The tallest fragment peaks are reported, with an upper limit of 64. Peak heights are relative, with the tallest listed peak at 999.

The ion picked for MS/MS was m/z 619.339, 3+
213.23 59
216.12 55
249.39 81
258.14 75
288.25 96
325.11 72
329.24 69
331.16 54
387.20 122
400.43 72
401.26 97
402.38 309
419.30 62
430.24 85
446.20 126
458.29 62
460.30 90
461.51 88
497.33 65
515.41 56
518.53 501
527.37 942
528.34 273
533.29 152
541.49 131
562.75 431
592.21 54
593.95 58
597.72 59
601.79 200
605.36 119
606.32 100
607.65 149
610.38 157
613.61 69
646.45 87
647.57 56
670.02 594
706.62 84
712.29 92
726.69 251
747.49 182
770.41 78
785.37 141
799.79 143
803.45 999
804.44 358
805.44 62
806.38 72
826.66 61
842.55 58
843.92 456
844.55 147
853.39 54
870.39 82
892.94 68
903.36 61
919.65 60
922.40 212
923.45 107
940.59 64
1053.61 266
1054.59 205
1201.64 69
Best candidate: AVSFLHDVSTGSKPVVGR
How sure: confident
Molecular formula: C82H134N24O25
Monoisotopic mass: 1854.9952 Da
Matched intensity: 40%
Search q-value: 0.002
Measured neutral mass: 1854.995 Da
Stretches of unproven order: A1-V2, H6-D7, V8-T10, G11-K13, V15-R18
Interpreted peaks: 527.37 is y5, 670.02 is y13²⁺, 518.53 is b5, 843.92 is y16²⁺, 562.75 is y16³⁺, 528.34 is y5 iso1, 726.69 is y14²⁺, 601.79 is y12²⁺ or b12²⁺, 799.79 is y8, 430.24 is y4, 770.41 is b7, 258.14 is b3, 400.43 is y8²⁺, 613.61 is precursor-H2O³⁺

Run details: The biological material was derived from Cutibacterium granulosum DSM 20700. Enzyme: trypsin. Data were collected with CID fragmentation on Orbitrap Fusion Lumos. The fragment scans are low resolution (about ±0.5 m/z).